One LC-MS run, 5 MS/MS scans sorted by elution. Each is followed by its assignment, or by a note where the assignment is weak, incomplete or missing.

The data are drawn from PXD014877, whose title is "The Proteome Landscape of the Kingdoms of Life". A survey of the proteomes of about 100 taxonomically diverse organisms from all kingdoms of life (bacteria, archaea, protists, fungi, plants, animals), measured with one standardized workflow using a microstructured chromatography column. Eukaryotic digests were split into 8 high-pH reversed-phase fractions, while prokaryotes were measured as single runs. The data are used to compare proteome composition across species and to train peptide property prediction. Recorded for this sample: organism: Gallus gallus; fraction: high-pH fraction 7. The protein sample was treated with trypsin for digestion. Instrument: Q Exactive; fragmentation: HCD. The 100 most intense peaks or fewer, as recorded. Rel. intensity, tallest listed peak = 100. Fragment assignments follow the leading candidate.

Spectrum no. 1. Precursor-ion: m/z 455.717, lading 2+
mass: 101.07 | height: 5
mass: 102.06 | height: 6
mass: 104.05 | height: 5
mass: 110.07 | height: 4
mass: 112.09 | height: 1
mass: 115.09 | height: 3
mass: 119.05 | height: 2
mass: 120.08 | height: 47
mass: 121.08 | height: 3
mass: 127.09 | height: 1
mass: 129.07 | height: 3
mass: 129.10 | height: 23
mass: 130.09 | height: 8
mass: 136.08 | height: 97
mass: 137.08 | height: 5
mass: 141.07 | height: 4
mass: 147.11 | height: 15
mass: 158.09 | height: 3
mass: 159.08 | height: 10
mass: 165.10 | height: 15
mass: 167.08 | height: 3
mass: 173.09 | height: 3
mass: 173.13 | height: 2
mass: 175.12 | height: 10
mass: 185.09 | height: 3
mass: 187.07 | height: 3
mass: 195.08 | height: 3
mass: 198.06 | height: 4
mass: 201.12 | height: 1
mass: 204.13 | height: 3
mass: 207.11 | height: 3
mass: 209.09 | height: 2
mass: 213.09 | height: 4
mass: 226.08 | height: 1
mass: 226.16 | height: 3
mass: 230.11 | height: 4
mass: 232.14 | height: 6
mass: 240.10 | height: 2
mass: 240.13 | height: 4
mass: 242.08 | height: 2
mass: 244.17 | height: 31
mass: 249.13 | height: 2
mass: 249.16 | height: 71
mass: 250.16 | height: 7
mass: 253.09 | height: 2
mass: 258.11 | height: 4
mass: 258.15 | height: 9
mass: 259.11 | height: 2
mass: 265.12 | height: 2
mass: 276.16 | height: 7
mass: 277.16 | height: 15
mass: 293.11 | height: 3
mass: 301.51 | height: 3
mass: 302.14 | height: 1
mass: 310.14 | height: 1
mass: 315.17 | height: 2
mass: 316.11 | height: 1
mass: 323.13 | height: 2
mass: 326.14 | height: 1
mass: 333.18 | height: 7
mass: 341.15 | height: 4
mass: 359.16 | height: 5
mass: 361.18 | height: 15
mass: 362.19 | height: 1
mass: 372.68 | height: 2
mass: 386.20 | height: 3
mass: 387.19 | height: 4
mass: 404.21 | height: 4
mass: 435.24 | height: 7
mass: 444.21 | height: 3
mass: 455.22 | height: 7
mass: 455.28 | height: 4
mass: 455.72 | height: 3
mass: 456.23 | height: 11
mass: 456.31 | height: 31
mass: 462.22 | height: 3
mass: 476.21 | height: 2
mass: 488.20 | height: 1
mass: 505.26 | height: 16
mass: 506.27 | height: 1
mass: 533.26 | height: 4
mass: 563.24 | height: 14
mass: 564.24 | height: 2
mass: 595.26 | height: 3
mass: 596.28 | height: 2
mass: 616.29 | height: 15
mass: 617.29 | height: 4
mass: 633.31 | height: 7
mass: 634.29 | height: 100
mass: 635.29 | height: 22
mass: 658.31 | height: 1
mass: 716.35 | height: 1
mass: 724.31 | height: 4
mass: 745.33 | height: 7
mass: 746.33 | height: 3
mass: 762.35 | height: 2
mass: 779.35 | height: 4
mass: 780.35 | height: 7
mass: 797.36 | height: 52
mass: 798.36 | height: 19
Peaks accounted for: 175.12 y1, 232.14 y2, 361.18 y3, 476.21 y4, 563.24 y5, 797.36 y7, 277.16 b2, 158.09 y1-NH3, 249.16 a2, 102.06 imm E, 112.09 imm R-NH3, 136.08 imm Y, 137.08 imm Y 13C, 250.16 a2 13C, 362.19 y3 13C, 564.24 y5 13C, 798.36 y7 13C
What it could be:
* IYASDEGR (high)
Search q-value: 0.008
Precursor neutral mass: 909.419 Da
Residues whose order the peaks leave open: none

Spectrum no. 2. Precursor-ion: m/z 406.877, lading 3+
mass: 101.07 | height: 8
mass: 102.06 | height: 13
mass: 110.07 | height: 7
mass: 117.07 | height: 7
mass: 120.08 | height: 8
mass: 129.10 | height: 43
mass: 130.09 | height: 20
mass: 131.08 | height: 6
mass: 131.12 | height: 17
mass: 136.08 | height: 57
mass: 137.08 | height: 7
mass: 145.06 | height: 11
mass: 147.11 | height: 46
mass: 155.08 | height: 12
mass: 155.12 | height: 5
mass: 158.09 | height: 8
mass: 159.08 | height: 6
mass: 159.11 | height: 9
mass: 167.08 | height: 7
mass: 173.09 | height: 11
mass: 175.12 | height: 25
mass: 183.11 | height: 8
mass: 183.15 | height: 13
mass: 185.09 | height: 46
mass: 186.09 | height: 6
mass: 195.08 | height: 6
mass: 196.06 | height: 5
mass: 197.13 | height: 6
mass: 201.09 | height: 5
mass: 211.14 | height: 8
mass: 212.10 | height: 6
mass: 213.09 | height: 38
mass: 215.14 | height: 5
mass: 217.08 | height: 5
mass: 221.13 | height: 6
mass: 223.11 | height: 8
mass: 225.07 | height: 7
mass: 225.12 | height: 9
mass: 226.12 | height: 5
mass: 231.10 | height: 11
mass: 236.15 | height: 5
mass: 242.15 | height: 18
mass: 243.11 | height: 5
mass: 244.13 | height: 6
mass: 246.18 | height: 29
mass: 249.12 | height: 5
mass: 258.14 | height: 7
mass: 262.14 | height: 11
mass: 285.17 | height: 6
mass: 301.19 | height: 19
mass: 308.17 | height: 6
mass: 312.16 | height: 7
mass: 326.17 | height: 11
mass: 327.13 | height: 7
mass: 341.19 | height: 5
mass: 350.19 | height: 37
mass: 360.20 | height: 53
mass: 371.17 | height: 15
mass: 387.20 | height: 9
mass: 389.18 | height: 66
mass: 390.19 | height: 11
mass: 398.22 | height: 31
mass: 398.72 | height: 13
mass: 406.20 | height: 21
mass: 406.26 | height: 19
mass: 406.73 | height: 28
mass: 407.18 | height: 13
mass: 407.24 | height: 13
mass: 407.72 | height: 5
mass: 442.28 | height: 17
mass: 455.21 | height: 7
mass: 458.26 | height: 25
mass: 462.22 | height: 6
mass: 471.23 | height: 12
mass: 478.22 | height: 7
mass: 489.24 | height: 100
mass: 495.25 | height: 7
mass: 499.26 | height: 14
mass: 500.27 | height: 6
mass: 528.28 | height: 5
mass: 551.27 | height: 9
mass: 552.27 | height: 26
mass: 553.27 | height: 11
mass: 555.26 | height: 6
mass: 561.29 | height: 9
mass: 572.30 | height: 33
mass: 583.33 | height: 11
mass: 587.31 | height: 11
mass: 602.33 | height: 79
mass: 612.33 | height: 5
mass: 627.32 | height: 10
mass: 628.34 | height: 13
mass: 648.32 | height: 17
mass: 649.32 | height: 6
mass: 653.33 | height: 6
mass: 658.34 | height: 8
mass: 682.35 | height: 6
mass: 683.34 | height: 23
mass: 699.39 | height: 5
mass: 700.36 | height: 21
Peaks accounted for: no assignments
What it could be: no peptide assigned
Precursor neutral mass: 1217.609 Da

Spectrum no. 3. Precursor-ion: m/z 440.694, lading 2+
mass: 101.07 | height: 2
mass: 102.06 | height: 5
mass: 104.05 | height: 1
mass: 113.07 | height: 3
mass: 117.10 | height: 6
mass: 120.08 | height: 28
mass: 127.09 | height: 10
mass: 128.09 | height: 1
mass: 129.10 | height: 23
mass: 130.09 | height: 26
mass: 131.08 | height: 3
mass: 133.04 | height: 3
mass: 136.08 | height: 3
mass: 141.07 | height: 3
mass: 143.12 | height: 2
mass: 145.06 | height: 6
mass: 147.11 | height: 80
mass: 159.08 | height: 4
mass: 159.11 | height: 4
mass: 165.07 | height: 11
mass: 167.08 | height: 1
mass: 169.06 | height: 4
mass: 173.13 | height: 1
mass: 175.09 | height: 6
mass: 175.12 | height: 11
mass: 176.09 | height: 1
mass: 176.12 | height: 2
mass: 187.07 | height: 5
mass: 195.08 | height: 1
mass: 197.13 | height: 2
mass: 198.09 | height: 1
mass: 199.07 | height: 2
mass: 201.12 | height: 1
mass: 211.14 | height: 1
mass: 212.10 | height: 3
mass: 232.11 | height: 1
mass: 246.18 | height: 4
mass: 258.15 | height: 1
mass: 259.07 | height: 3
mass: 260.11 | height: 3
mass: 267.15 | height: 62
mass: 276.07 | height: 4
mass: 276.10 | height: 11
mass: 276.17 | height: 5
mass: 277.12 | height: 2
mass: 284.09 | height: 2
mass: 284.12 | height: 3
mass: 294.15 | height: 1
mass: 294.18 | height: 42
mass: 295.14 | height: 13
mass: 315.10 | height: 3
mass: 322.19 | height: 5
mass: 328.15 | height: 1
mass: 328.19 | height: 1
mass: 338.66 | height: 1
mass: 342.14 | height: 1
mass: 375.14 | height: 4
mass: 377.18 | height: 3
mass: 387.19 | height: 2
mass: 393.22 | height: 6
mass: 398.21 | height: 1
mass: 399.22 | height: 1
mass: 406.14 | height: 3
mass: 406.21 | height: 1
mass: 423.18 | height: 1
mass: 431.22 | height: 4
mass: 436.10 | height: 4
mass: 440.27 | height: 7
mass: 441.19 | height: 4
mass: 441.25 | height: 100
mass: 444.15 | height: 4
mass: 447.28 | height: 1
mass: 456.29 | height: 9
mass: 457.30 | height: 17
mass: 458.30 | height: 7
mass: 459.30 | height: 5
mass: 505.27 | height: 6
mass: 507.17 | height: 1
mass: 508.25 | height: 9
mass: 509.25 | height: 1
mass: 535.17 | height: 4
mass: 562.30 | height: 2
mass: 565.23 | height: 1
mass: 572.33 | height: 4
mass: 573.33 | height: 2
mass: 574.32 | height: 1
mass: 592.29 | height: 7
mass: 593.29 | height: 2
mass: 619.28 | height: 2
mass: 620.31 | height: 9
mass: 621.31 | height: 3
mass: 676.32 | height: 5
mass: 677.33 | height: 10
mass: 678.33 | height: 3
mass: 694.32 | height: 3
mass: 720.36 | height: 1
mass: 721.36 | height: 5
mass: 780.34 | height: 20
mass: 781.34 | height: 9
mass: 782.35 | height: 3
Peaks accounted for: 175.12 y1, 322.19 y2, 393.22 y3, 508.25 y4, 694.32 y6, 187.07 b2, 619.28 y5-H2O, 338.66 y6-H2O++, 169.06 b2-H2O, 102.06 a1, 159.08 a2, 120.08 imm F, 176.12 y1 13C, 509.25 y4 13C
What it could be:
* EGGEDAFR (high)
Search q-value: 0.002
Precursor neutral mass: 879.373 Da
Residues whose order the peaks leave open: E1-G2, G3-E4

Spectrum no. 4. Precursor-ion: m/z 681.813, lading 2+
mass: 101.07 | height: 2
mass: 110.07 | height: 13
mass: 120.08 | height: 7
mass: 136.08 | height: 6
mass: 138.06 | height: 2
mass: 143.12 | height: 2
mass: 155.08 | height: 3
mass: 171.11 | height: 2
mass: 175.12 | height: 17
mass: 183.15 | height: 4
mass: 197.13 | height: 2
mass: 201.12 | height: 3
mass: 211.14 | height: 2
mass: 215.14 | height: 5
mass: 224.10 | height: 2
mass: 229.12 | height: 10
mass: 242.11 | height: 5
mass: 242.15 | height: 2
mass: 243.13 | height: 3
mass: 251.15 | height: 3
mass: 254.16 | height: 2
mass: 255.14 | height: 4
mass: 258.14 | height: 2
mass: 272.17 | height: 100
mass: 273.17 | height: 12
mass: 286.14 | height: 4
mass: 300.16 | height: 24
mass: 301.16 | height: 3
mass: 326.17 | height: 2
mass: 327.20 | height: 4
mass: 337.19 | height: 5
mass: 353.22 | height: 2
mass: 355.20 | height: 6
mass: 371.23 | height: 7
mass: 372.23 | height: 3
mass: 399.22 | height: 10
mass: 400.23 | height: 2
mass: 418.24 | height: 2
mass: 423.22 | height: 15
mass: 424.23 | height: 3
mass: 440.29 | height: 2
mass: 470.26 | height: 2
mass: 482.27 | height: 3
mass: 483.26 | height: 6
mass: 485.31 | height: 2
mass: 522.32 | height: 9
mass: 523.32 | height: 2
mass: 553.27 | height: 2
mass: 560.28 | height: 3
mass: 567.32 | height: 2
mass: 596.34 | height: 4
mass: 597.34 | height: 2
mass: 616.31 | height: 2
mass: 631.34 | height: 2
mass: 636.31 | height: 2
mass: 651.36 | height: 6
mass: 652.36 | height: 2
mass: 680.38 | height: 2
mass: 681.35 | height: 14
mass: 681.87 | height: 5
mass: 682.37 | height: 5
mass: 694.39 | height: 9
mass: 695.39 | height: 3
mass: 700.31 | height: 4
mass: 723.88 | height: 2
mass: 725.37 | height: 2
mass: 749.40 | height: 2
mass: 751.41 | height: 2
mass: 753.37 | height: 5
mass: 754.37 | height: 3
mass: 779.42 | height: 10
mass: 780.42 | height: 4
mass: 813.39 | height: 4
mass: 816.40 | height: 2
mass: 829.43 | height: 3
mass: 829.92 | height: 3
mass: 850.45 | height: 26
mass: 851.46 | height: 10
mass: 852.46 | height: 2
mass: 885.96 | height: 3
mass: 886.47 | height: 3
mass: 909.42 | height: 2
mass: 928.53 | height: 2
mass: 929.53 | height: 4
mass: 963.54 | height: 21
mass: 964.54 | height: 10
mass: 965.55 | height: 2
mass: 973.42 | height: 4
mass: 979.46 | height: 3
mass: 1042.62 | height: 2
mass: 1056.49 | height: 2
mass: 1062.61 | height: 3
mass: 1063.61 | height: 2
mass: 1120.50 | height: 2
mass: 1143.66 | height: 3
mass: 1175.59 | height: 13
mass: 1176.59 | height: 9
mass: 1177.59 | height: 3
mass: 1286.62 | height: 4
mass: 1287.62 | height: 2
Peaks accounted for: 175.12 y1, 553.27 y4, 700.31 y5, 813.39 y6, 973.42 y7, 1120.50 y8, 243.13 b2, 636.31 y5-CH4SO, 749.40 y6-CH4SO, 909.42 y7-CH4SO, 1056.49 y8-CH4SO, 215.14 a2, 120.08 imm F, 136.08 imm Y
What it could be:
* ELFC[Carbamidomethyl]IM[Oxidation]NTYR (high)
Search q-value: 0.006
Precursor neutral mass: 1361.611 Da
Residues whose order the peaks leave open: E1-L2, N7-Y9

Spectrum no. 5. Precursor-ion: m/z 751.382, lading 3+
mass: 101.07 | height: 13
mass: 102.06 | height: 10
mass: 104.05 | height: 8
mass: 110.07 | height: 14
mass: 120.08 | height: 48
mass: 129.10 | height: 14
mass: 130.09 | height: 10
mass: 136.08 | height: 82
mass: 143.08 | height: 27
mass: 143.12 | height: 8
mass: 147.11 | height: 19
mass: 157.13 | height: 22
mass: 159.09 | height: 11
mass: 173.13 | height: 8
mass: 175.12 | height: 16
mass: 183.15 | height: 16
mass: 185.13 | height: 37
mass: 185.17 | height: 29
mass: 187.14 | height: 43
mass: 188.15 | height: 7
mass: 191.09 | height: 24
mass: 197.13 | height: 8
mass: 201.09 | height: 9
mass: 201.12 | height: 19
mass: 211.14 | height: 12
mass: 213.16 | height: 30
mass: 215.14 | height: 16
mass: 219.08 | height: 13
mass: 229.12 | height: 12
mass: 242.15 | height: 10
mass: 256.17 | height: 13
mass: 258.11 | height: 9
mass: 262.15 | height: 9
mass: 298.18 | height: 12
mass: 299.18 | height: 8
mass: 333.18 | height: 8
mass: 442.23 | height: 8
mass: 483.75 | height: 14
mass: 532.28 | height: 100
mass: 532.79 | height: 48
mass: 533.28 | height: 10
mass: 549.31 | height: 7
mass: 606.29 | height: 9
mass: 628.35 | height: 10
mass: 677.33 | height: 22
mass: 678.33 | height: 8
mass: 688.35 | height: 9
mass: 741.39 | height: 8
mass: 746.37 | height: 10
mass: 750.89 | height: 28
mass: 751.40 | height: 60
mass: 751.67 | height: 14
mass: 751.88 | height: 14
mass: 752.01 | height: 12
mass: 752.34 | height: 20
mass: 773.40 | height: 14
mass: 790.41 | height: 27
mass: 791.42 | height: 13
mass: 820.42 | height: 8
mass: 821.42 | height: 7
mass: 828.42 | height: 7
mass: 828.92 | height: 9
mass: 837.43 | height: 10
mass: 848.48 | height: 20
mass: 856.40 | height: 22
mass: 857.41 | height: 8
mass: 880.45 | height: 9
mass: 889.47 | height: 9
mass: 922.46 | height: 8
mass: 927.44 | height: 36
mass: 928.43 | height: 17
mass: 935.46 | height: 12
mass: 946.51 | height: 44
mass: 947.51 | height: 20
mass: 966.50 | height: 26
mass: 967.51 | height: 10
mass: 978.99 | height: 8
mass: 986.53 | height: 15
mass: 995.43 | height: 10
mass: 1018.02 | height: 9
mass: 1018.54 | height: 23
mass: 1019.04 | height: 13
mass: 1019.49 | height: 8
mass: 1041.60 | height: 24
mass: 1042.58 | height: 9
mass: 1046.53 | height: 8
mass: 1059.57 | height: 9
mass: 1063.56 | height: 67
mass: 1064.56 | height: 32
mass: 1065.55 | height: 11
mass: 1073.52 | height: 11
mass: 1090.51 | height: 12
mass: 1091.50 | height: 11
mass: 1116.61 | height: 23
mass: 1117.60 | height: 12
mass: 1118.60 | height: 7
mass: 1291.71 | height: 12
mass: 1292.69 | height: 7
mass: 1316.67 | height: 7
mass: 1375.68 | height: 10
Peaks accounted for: 147.11 y1, 741.39 y6, 966.50 y8, 483.75 y8++, 1063.56 y9, 532.28 y9++, 856.40 b9, 927.44 b10, 1090.51 b11, 129.10 y1-H2O, 130.09 y1-NH3, 1046.53 y9-NH3, 256.17 internal AAL, 101.07 imm Q, 102.06 imm E, 120.08 imm F, 136.08 imm Y, 532.79 y9++ 13C, 533.28 y9++ 13C2, 967.51 y8 13C, 1064.56 y9 13C, 1065.55 y9 13C2, 1091.50 b11 13C
What it could be:
* APAALSSEEAYVPPQLFYNGK (high)
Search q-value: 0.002
Precursor neutral mass: 2251.124 Da
Residues whose order the peaks leave open: A1-E9, P14-Q15, L16-G20